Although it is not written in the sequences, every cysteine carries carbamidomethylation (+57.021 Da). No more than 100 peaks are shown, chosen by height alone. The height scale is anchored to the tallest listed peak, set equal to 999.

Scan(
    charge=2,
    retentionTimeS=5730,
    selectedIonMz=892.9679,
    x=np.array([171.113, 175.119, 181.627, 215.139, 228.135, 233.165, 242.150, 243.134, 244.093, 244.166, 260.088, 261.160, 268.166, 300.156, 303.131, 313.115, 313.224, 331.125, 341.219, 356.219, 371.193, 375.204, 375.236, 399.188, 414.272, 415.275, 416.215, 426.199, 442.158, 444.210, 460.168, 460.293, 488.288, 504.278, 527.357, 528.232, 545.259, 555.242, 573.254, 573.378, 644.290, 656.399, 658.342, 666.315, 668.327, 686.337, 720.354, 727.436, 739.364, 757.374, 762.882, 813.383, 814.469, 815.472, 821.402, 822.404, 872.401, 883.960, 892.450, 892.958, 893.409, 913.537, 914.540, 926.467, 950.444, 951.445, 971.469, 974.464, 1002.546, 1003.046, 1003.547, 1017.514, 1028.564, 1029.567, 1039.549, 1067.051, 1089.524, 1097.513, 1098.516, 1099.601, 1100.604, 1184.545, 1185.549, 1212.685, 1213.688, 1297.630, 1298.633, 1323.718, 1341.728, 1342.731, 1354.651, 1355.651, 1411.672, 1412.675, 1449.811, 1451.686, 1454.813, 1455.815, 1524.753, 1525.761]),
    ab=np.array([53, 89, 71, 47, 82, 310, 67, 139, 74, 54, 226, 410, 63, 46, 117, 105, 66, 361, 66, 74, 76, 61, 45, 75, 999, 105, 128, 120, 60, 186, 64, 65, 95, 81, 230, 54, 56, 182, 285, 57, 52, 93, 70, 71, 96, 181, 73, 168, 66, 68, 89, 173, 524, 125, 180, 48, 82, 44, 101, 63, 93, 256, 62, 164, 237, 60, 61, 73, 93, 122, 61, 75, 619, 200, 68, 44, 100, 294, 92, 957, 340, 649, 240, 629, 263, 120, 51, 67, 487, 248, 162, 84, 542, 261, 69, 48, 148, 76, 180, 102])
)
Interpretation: SDGALELADVSAELPGLK
Posterior probability: 99%
Could also be: nothing close
Elemental formula: C77H129N19O29
Mass error: +0.5 ppm
Intensity explained: 58%
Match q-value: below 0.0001
Observed mass: 1783.921 Da
Peak annotations: 215.139: int LE-CO, 242.150: int GAL, 243.134: int LE, 244.093: int DGA, 260.088: b3, 268.166: int LPG, 303.131: a4, 313.115: b4-H2O, 331.125: b4, 356.219: int LEL, 371.193: int GALE, 414.272: y4, 415.275: y4 isotope, 416.215: a5, 426.199: b5-H2O, 444.210: b5, 527.357: y5, 545.259: a6, 555.242: b6-H2O, 573.254: b6, 656.399: y6, 658.342: a7, 668.327: b7-H2O, 686.337: b7, 727.436: y7, 739.364: b8-H2O, 757.374: b8, 814.469: y8, 815.472: y8 isotope, 872.401: b9, 883.960: parent-H2O²⁺, 913.537: y9, 914.540: y9 isotope, 971.469: b10, 1028.564: y10, 1029.567: y10 isotope, 1099.601: y11, 1100.604: y11 isotope, 1212.685: y12, 1213.688: y12 isotope, 1323.718: y13-H2O, 1341.728: y13, 1342.731: y13 isotope, 1454.813: y14, 1455.815: y14 isotope
Likely also present: AVEFQEAQAYADDNSLLFMETSAK, 3+, precursor 893.42. Ions: 171.113: b2, 300.156: b3, 666.315: y6, 813.383: y7, 926.467: y8, 974.464: b9, 1039.549: y9, 1355.651: y12

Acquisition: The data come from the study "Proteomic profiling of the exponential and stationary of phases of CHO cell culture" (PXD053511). organism=Cricetulus griseus. Recorded for this sample: strain: CHO-K1GS (non-antibody producing); material: cell pellet; medium: CD FortiCHO with 4 mM L-glutamine; treatment: cycloheximide before harvest; dose: 100 µg/ml for 5 min; time: 96 h (exponential phase). The digest was prepared with trypsin. Note that the data were acquired on Orbitrap Eclipse with HCD fragmentation.